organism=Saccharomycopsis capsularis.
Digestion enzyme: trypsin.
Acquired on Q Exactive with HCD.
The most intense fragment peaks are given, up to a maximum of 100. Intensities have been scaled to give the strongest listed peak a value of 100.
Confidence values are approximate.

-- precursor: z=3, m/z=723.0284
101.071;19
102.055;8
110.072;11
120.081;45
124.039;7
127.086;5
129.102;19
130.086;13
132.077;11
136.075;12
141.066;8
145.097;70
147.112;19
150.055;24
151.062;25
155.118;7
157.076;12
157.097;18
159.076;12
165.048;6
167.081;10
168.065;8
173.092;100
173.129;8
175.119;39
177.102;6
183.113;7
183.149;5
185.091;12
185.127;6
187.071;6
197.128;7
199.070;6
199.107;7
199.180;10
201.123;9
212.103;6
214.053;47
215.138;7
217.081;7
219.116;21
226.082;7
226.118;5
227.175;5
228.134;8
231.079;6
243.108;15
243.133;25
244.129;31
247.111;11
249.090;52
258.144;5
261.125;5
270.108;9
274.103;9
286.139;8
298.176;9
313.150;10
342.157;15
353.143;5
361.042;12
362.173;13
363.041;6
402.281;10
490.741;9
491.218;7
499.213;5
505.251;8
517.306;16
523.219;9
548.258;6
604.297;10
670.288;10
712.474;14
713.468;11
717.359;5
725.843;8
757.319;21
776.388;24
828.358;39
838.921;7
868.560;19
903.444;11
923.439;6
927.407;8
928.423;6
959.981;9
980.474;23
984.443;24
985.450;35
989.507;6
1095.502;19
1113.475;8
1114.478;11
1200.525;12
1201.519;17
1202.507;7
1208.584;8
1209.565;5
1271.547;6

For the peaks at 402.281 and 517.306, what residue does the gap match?
With a residue mass of 115.027, aspartate (D) matches the gap of 115.025.

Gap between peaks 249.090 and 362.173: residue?
Spacing 113.083 -> leucine or isoleucine (L/I), residue mass 113.084.

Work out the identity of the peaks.
147.112 (y(1)); 402.281 (y(3)); 517.306 (y(4)); 776.388 (y(7)); 980.474 (y(9)); 490.741 (y(9)²⁺); 1095.502 (y(10)); 548.258 (y(10)²⁺); 1208.584 (y(11)); 725.843 (y(13)²⁺); 838.921 (y(15)²⁺); 903.444 (y(16)²⁺); 959.981 (y(17)²⁺); 249.090 (b(2)); 362.173 (b(3)); 491.218 (b(4)); 604.297 (b(5)); 129.102 (y(1)-H2O); 130.086 (y(1)-NH3); 185.091 (b(2)-CH4SO); 231.079 (b(2)-H2O); 298.176 (b(3)-CH4SO); 717.359 (prec-NH3³⁺); 286.139 (internal LDG); 101.071 (immonium Q); 102.055 (immonium E); 120.081 (immonium F)

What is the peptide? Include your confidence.
1. TM[Oxidation]LELLNQLDGFGSDDRVK 99%